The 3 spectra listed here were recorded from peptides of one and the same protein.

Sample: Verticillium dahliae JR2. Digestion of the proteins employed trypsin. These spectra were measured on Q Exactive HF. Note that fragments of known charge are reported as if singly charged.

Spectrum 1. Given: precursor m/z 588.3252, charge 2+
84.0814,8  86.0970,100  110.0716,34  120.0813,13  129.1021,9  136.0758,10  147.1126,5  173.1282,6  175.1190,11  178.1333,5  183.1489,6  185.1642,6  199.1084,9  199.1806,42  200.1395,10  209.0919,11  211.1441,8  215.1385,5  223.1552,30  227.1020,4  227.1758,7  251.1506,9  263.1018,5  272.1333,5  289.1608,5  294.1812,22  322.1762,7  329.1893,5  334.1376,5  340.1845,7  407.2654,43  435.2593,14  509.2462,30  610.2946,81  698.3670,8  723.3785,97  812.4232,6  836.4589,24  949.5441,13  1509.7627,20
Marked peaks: imm. L/I 86.0970, imm. Y 136.0758, y1 175.1190, PL-CO internal 183.1489, a2 199.1084, LI-CO internal 199.1806, b2-H2O 209.0919, PL internal 211.1441, IT internal 215.1385, b2 227.1020, LI internal 227.1758, y3-NH3 272.1333, y3 289.1608, b3-H2O 322.1762, b3 340.1845, b4-H2O 435.2593, y5 509.2462, y6 610.2946, y7 723.3785, y8 836.4589, y9 949.5441
ID: EPLIITGYGGR
Match probability: 99%

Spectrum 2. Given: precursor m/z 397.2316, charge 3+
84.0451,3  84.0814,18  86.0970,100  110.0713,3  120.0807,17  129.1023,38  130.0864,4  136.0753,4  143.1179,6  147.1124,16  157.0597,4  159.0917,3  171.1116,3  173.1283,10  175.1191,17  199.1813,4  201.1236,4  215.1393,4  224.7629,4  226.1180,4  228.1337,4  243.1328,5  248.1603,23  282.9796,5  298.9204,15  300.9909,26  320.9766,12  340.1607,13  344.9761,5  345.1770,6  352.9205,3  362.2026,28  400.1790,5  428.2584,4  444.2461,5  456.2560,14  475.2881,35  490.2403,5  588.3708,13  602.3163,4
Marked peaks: imm. K-NH3 84.0814, imm. L/I 86.0970, y1-H2O 129.1023, y1-NH3 130.0864, y1 147.1124, SL-CO internal 173.1283, SL internal 201.1236, LN internal 228.1337, y2 248.1603, y3-NH3 345.1770, y3 362.2026, b4 444.2461, y4 475.2881, y5 588.3708, b6 602.3163
ID: SDKLASLLNTK
Match probability: 99%

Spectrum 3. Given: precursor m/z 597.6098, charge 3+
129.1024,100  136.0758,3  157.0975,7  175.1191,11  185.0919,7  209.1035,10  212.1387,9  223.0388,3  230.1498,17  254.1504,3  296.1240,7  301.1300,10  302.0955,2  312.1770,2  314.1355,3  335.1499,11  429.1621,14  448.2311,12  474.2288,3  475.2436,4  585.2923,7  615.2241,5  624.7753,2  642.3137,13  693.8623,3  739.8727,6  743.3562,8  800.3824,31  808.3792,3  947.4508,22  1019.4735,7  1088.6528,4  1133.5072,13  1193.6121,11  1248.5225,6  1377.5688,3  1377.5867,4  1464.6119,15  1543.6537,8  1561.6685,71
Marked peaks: PS-CO internal 157.0975, y1 175.1191, PS internal 185.0919, b2-H2O 212.1387, b2 230.1498, PSE-H2O internal 296.1240, EDG internal 302.0955, PSE internal 314.1355, y2 335.1499, PSED internal 429.1621, y3 448.2311, y8²⁺ 474.2288, y4 585.2923, PSEDGE internal 615.2241, y11²⁺ 624.7753, y5 642.3137, y6 743.3562, y7 800.3824, y8 947.4508, y10 1133.5072, y12 1377.5867, y13 1464.6119, y14-H2O 1543.6537, y14 1561.6685
ID: TKPSEDGEFGTGHLC[Carbamidomethyl]R
Match probability: 99%

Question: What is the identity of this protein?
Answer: Uncharacterized protein (BJF96_g3216, A0A2J8F4F9).

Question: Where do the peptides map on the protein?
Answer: EPLIITGYGGR (185-195), SDKLASLLNTK (311-321), TKPSEDGEFGTGHLCR (345-360).

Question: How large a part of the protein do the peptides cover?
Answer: The protein has 550 residues and they cover 38 of them (7%).